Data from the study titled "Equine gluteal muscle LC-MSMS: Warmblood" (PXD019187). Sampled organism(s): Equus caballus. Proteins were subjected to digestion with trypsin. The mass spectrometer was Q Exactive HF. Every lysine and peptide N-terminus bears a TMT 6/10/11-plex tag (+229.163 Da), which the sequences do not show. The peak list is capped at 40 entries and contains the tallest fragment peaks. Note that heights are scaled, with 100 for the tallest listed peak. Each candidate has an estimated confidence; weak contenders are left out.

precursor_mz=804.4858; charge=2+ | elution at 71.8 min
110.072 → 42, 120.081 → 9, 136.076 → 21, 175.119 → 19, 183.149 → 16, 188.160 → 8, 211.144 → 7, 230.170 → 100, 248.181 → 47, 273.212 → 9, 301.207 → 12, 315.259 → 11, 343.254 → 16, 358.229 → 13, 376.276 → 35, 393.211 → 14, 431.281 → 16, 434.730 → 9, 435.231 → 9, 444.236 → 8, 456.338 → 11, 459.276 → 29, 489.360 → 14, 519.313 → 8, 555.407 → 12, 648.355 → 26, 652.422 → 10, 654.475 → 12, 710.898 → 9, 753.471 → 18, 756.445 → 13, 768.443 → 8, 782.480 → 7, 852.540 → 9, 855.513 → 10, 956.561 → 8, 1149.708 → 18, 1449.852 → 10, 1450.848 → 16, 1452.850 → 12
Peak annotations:
- imm. Y, 136.076
- cleaved tag, 230.170
- a1, 273.212
- b1, 301.207
- b2, 358.229
- y1, 376.276
- a3, 431.281
- b3, 459.276
- y2, 489.360
- y3, 652.422
- y4, 753.471
- b6, 756.445
- y5, 852.540
- b7, 855.513
- b8, 956.561
- y8, 1149.708
Candidate: AGTPSLVTYLK (99%)
Mods: only the fixed ones
Elemental formula: C69[13C]8H128N14[15N]2O20
Error: -8.0 ppm
Bonds covered: 8 of 10
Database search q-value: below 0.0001
Source protein: Obscurin (OBSCN, A0A9L0SKN7)
Precursor neutral mass: 1606.957 Da